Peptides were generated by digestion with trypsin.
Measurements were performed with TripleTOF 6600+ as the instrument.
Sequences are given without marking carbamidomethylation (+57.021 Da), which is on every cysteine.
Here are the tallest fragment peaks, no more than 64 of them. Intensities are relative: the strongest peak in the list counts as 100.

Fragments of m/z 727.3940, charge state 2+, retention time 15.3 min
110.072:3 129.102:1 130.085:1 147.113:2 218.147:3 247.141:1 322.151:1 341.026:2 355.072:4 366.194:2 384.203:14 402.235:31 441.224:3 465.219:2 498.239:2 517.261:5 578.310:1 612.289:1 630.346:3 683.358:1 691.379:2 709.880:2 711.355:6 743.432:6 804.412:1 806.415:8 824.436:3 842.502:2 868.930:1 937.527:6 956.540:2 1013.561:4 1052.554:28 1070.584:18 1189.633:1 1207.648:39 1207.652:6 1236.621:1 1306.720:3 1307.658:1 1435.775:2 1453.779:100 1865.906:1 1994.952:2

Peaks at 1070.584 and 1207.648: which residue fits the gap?
A gap of 137.064 fits histidine (H), residue mass 137.059.

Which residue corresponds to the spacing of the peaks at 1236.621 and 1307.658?
The peaks are 71.037 apart, matching alanine (A) with residue mass 71.037.

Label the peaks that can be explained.
y1 (147.113) | y2 (218.147) | y4 (402.235) | y5 (517.261) | y6 (630.346) | y7 (743.432) | y8 (842.502) | y9 (956.540) | y10 (1013.561) | y11 (1070.584) | y12 (1207.648) | y13 (1306.720) | b2 (247.141) | b3 (384.203) | b4 (441.224) | b5 (498.239) | b6 (612.289) | b7 (711.355) | b8 (824.436) | b9 (937.527) | b10 (1052.554) | b12 (1236.621) | b13 (1307.658) | y1-H2O (129.102) | y1-NH3 (130.085) | y12-H2O (1189.633) | b3-H2O (366.194) | a7 (683.358) | prec (1453.779) | imm H (110.072)

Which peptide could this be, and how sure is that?
FVHGGNVLIDPSAK
Est. probability: 99%